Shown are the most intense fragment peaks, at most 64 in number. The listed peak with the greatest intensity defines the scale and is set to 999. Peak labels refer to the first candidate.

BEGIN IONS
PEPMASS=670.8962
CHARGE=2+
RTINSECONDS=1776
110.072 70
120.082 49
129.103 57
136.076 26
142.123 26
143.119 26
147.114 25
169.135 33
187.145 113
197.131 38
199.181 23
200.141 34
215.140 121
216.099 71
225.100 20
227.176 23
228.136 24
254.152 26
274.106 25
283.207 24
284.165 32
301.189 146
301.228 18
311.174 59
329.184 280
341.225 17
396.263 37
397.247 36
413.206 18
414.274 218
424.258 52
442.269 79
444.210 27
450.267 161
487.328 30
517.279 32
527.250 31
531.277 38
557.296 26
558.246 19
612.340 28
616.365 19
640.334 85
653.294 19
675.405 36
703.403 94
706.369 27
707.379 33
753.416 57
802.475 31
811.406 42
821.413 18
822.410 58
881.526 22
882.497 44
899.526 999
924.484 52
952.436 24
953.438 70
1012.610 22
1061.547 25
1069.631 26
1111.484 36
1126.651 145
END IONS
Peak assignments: 147.114 is y(1) +K, 487.328 is y(4) +NLL, 616.365 is y(5) +E, 703.403 is y(6) +S, 802.475 is y(7) +V, 899.526 is y(8) +P, 450.267 is y(8)^2, 1012.610 is y(9) +I, 1069.631 is y(10) +G, 1126.651 is y(11) +G, 215.140 is b(2) +LT, 329.184 is b(4) +GG, 442.269 is b(5) +I, 129.103 is y(1)-18, 882.497 is y(8)-17, 197.131 is b(2)-18, 254.152 is b(3)-18, 311.174 is b(4)-18, 424.258 is b(5)-18, 187.145 is a(2), 301.189 is a(4), 414.274 is a(5), 199.181 is internal LL-28, 200.141 is internal NL-28, 216.099 is internal TGG, 227.176 is internal LL, 228.136 is internal NL, 284.165 is internal PVS, 397.247 is internal IPVS, 413.206 is internal PVSE, 444.210 is internal SENL, 527.250 is internal PVSEN, 640.334 is internal PVSENL
ID: LTGGIPVSENLLK (almost certain)
Formula: C60H105N15O19 | Backbone bonds with an ion: 9 of 12 | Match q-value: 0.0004 | Protein: Malate/lactate/ureidoglycolate dehydrogenase, LDH2 family (SAMN02745219_00780, A0A1M6CWV7) | Protein positions: 319-331 | Observed mass: 1339.778 Da | Residues the ladder does not order: L1-T2, N10-L12

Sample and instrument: The material is from Desulfofundulus sp. TPOSR. Sample conditions: strain: TPOSR (DSM 110707); genome: GCF_011393055.1; material: cells; treatment: methanol (20 mM) as electron donor; time: mid-exponential phase. Protease for the digest: trypsin. The fragmentation method was HCD, and the measurements were made on Orbitrap Exploris 480.